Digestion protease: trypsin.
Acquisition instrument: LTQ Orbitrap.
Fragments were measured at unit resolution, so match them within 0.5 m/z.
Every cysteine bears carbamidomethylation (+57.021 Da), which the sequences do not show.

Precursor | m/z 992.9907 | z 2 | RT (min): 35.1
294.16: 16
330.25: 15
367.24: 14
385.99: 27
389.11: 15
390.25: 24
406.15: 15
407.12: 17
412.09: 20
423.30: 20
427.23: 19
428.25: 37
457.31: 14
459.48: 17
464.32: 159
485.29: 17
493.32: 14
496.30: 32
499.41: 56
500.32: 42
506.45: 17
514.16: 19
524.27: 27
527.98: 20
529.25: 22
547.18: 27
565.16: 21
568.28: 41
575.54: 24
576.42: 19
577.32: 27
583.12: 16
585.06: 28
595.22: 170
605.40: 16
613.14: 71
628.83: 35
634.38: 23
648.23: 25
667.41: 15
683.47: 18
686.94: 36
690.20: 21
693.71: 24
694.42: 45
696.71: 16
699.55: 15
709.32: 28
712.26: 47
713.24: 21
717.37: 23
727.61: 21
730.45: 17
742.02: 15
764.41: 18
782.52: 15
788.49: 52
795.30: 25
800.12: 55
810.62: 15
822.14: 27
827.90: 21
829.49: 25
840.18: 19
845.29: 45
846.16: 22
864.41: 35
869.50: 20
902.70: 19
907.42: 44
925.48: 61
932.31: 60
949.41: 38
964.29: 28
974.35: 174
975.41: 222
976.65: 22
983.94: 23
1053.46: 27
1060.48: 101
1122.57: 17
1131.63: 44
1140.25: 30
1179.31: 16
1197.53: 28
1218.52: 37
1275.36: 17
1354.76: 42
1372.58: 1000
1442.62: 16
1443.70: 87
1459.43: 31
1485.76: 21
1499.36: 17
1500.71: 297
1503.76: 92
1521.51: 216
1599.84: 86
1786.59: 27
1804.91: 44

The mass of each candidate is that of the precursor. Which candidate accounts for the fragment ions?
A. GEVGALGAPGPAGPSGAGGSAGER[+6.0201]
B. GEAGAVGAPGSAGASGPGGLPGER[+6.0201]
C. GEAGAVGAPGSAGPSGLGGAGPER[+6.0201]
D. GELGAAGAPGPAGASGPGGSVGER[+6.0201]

Answer: B, GEAGAVGAPGSAGASGPGGLPGER[+6.0201].

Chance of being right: 99%
Matched peaks:
| m/z | ion |
|---|---|
| 1372.58 | y16 |
| 1500.71 | y18 |
| 1521.51 | b20 |
| 595.22 | b8-H2O |
| 464.32 | y4 |
| 1060.48 | y12 |
| 1503.76 | b20-H2O |
| 1443.70 | y17 |
| 1599.84 | y19 |
| 613.14 | b8 |
| 925.48 | b12 |
| 932.31 | y10 |
| 788.49 | y8 |
| 845.29 | y9 |
| 1131.63 | y13 |
| 907.42 | b12-H2O |
| 1804.91 | b23 |
| 1354.76 | y16-H2O |
| 1218.52 | y14 |
| 686.94 | y16^2 |
| 864.41 | y21^2 |
| 1197.53 | b16 |
| 385.99 | b5 |
| 577.32 | y5 |
| 524.27 | b7-H2O |
| 1053.46 | b14 |
| 634.38 | y6 |
| 983.94 | prec-H2O^2 |
| 846.16 | y9+i |